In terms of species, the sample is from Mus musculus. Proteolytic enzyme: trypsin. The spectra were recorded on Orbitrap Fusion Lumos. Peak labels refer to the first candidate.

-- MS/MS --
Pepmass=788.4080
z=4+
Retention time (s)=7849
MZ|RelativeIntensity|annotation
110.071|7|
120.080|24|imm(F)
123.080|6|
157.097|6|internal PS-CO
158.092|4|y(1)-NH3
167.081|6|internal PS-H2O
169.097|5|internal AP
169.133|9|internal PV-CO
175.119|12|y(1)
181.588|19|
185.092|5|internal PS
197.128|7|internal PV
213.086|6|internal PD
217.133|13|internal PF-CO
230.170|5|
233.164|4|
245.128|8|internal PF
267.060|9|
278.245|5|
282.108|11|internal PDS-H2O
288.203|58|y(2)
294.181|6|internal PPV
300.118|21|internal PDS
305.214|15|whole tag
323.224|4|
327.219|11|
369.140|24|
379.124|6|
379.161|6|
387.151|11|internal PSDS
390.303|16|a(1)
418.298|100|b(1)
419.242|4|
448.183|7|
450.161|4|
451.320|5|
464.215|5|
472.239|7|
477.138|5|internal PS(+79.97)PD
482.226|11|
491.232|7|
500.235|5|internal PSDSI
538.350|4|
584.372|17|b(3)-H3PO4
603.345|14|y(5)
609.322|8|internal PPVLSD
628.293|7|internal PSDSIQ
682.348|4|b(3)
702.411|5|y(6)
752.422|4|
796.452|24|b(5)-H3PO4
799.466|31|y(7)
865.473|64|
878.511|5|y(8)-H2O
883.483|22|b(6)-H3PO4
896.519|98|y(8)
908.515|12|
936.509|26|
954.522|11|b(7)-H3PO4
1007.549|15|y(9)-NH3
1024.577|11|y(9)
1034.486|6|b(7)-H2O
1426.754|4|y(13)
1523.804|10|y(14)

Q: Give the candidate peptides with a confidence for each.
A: (+304.21)-LPS(+79.97)PDSALFAPFPSDSIQPPVLSDLR (confidence 0.99)

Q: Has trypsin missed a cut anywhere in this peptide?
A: None present.